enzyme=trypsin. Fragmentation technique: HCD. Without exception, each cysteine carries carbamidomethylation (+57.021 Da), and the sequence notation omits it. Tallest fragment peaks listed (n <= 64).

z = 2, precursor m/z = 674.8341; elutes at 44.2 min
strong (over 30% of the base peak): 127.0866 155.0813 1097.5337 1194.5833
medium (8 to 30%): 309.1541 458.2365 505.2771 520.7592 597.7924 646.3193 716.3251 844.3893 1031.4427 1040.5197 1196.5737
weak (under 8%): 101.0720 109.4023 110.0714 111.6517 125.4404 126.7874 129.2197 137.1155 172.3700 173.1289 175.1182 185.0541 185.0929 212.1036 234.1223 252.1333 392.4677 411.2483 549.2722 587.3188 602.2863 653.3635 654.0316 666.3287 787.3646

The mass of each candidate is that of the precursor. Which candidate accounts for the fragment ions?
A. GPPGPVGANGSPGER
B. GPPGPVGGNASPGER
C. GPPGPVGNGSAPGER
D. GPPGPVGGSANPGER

GPPGPVGANGSPGER, listed as A. Number of matched b and y ions: 17 for A, 15 for B, 15 for C and 15 for D.

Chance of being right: 99%
Peak assignments:
y13: 1194.5833
a2: 127.0866
b2: 155.0813
y12: 1097.5337
y11: 1040.5197
y14^2: 646.3193
y9: 844.3893
y13^2: 597.7924
y7: 716.3251
b6: 505.2771
y4: 458.2365
b4: 309.1541
y11^2: 520.7592
y8: 787.3646
b3-H2O: 234.1223
b3: 252.1333
y1: 175.1182
y6: 602.2863
precursor-NH3^2: 666.3287
y12^2: 549.2722
internal SP: 185.0929